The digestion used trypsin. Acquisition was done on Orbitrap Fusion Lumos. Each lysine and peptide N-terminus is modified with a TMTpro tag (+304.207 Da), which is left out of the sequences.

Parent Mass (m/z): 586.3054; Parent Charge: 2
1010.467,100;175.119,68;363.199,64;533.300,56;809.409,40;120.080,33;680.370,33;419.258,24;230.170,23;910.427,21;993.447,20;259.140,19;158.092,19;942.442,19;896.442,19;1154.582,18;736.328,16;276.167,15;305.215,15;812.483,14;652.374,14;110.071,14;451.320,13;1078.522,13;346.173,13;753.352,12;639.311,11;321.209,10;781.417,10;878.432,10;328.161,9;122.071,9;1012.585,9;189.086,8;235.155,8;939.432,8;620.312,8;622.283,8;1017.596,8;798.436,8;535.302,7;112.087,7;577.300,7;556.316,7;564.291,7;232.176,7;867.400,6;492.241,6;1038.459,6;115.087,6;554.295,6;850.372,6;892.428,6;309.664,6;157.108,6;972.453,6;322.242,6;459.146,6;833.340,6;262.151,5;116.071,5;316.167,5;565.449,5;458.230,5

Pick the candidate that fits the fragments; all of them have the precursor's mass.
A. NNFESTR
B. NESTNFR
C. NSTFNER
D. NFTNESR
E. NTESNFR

A, i.e. NNFESTR.

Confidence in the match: very high
Peak annotations: y1 at 175.119, y3 at 363.199, b2 at 533.300, b4 at 809.409, immonium F at 120.080, b3 at 680.370, b1 at 419.258, y2-17 at 259.140, y1-17 at 158.092, b5 at 896.442, y6-17 at 736.328, y2 at 276.167, cleaved tag at 305.215, a3 at 652.374, y3-17 at 346.173, y6 at 753.352, y5 at 639.311, a4 at 781.417, b5-18 at 878.432, internal ST at 189.086, y5-17 at 622.283, immonium R-17 at 112.087, precursor-18^2+ at 577.300, y4 at 492.241, y1-18 at 157.108